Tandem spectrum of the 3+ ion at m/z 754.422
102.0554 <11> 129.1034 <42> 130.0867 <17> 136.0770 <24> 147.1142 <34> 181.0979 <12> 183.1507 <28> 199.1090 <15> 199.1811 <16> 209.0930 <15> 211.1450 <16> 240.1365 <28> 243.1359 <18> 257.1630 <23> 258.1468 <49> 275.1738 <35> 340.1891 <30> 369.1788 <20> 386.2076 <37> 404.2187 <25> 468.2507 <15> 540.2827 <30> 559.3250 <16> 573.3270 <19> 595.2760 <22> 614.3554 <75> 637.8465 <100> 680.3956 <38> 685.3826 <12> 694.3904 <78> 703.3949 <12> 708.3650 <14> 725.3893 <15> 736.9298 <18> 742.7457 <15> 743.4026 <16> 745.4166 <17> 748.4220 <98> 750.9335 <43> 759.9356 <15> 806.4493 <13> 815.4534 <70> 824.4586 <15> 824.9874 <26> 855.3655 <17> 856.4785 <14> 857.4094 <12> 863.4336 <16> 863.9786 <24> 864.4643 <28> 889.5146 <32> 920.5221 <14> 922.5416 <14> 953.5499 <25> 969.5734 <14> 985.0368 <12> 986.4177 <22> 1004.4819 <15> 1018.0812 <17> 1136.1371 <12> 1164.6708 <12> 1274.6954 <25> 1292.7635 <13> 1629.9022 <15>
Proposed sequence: EPEKEIRPALELLEPIEQK
Confidence in the match: secure
Modifications: none | Theoretical neutral mass: 2260.2315 Da | Share of listed intensity explained: 76% | Bond coverage: 11 of 18 | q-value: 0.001 | From protein: Rab GDP dissociation inhibitor beta (GDI2, P50395) | Taxon: Homo sapiens
Annotated peaks:
102.0554 <11>[a1] 129.1034 <42>[y1-H2O] 130.0867 <17>[y1-NH3] 136.0770 <24>[n/a] 147.1142 <34>[y1] 181.0979 <12>[n/a] 183.1507 <28>[int PI-CO] 199.1090 <15>[a2] 199.1811 <16>[n/a] 209.0930 <15>[b2-H2O] 211.1450 <16>[int PI] 240.1365 <28>[n/a] 243.1359 <18>[int EI] 257.1630 <23>[y2-H2O] 258.1468 <49>[y2-NH3] 275.1738 <35>[y2] 340.1891 <30>[int LEP] 369.1788 <20>[n/a] 386.2076 <37>[y3-H2O] 404.2187 <25>[y3] 468.2507 <15>[int PIEQ] 540.2827 <30>[n/a] 559.3250 <16>[n/a] 573.3270 <19>[b10-H2O²⁺] 595.2760 <22>[b5-H2O] 614.3554 <75>[y5] 637.8465 <100>[b11-H2O²⁺] 680.3956 <38>[n/a] 685.3826 <12>[n/a] 694.3904 <78>[b12-H2O²⁺] 703.3949 <12>[b12²⁺] 708.3650 <14>[b6-H2O] 725.3893 <15>[y6-H2O] 736.9298 <18>[n/a] 742.7457 <15>[n/a] 743.4026 <16>[y6] 745.4166 <17>[n/a] 748.4220 <98>[precursor-H2O³⁺] 750.9335 <43>[b13-H2O²⁺] 759.9356 <15>[b13²⁺] 806.4493 <13>[n/a] 815.4534 <70>[b14-H2O²⁺] 824.4586 <15>[b14²⁺] 824.9874 <26>[y14²⁺] 855.3655 <17>[n/a] 856.4785 <14>[y7] 857.4094 <12>[n/a] 863.4336 <16>[n/a] 863.9786 <24>[b15-H2O²⁺] 864.4643 <28>[b7-H2O] 889.5146 <32>[y15²⁺] 920.5221 <14>[b16-H2O²⁺] 922.5416 <14>[n/a] 953.5499 <25>[y16²⁺] 969.5734 <14>[y8] 985.0368 <12>[b17-H2O²⁺] 986.4177 <22>[n/a] 1004.4819 <15>[n/a] 1018.0812 <17>[y17²⁺] 1136.1371 <12>[n/a] 1164.6708 <12>[n/a] 1274.6954 <25>[b11-H2O] 1292.7635 <13>[n/a] 1629.9022 <15>[b14-H2O]

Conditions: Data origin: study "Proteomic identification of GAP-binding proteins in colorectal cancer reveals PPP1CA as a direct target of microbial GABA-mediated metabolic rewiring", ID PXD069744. Material from Homo sapiens was analysed. Sample details: strain: RKO; material: cell lysate; health: colorectal cancer; treatment: vehicle (DMSO). The proteins had been digested by trypsin. MS/MS on Orbitrap Fusion Lumos, fragmentation by HCD.